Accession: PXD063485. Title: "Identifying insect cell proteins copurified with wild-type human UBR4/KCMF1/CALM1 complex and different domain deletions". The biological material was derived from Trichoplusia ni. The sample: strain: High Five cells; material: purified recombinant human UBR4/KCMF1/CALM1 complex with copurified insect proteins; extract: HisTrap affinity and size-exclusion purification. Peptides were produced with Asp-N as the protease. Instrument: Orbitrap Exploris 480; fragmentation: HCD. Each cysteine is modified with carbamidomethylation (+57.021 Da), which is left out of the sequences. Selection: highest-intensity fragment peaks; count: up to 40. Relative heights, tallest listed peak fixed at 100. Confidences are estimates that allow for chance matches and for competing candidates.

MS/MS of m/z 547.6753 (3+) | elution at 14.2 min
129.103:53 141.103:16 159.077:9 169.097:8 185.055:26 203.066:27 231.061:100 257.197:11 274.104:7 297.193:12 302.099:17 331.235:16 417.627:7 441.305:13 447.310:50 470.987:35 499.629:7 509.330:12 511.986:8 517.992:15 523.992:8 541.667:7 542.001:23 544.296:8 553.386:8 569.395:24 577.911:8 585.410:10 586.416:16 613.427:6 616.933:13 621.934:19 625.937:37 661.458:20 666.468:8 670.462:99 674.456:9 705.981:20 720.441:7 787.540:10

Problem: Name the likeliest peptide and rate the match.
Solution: DDAPAKKKLSKKKLA
Posterior probability: 99%

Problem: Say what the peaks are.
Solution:
141.10,internal AP-CO
169.10,internal AP
203.07,a2
231.06,b2
257.20,internal KK
274.10,a3
297.19,internal PAK
302.10,b3
331.24,y3
447.31,y12 3+
470.99,y13 3+
509.33,y14 3+
541.67,prec-H2O 3+
542.00,prec-NH3 3+
553.39,internal PAKKK
586.42,y10 2+
613.43,y11-NH3 2+
621.93,y11 2+
661.46,y12-H2O 2+
666.47,internal PAKKKL
670.46,y12 2+
674.46,y6
705.98,y13 2+
787.54,y7